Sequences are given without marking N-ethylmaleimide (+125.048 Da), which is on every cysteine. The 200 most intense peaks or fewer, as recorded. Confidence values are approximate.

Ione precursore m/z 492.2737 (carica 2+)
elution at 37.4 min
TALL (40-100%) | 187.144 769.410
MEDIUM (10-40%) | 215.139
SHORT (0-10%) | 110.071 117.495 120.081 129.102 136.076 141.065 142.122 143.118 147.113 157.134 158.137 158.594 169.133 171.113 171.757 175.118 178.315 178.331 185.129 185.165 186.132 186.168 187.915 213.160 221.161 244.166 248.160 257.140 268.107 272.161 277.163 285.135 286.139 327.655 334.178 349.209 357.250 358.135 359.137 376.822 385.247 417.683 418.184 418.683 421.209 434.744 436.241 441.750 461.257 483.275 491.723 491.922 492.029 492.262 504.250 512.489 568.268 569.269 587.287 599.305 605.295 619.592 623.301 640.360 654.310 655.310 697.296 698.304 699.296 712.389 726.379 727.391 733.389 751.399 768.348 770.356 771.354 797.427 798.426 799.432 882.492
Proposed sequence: TIGLYSTTK, probability 99%
Elemental formula: C44H74N10O15
Calculated monoisotopic mass: 982.5335 Da
Error: -0.7 ppm
Share of listed intensity explained: 72%
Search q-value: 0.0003
Observed mass: 982.533 Da
Assigned peaks:
769.41,y7+
187.14,a2+
215.14,b2+
599.31,y5+
272.16,b3+
712.39,y6+
436.24,y4+
751.40,y7-H2O+
349.21,y3+
143.12,int IG-CO
882.49,y8+
136.08,imm(Y)
248.16,y2+
147.11,y1+
244.17,a3+
129.10,y1-H2O+
171.11,int IG
441.75,y8++
334.18,int GLY
357.25,a4+
385.25,b4+
483.28,p-H2O++
421.21,int GLYS

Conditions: Species in the dataset: Yarrowia lipolytica and Rhodotorula toruloides. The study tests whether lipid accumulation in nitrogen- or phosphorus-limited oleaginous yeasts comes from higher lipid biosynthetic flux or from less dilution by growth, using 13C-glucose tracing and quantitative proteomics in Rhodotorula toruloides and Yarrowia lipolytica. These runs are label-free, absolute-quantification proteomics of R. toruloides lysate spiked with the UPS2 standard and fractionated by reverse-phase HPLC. Sample details: strain: IFO0880; material: cells; method: label-free data-dependent acquisition, Orbitrap Fusion Lumos. Enzyme: trypsin. The peptide ions were fragmented by HCD.